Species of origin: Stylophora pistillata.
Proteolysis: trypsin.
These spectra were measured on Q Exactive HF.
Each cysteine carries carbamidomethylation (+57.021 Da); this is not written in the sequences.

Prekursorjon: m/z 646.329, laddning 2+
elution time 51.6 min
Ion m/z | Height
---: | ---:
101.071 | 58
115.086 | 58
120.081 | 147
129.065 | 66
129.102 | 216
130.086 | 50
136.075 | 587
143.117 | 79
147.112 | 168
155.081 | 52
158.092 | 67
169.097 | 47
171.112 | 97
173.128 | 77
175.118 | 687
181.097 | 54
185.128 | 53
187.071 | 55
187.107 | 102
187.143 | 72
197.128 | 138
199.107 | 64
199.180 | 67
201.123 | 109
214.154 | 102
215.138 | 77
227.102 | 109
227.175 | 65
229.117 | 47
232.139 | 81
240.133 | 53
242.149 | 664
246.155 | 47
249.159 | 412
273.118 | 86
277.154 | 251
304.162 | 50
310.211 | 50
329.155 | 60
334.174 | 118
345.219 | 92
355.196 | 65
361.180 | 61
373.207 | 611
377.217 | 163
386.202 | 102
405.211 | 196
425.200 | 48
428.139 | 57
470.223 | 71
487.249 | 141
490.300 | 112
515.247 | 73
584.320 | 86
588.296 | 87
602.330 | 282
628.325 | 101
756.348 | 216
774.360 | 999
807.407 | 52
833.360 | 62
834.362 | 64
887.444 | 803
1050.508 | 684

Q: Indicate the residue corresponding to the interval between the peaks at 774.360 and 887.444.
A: The interval measures 113.084 and matches leucine or isoleucine (L/I), residue mass 113.084.

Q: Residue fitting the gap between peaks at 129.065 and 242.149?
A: The two peaks differ by 113.084; this matches leucine or isoleucine (L/I), residue mass 113.084.

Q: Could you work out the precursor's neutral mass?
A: 1290.643 Da, which is the difference m/z − 1.00728 multiplied by 2.

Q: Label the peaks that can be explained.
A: 101.071 is a2; 129.065 is b2; 129.102 is y1-18; 130.086 is y1-17; 136.075 is immonium Y; 143.117 is int. GI-28; 147.112 is y1; 171.112 is int. GI; 187.071 is int. Q(deam)G; 199.107 is int. PE-28; 214.154 is a3; 227.102 is int. PE; 242.149 is b3; 249.159 is int. IY-28; 273.118 is int. GTN; 277.154 is int. IY; 334.174 is int. GIY; 355.196 is y3-18; 373.207 is y3; 377.217 is a4; 405.211 is b4; 470.223 is y4-17; 487.249 is y4; 588.296 is y5; 756.348 is y7-18; 774.360 is y7; 887.444 is y8; 1050.508 is y9

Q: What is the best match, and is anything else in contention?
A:
- AGIYLQ(deam)GTNPEK (prob. 0.98)

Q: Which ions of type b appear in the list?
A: b2, b3 and b4.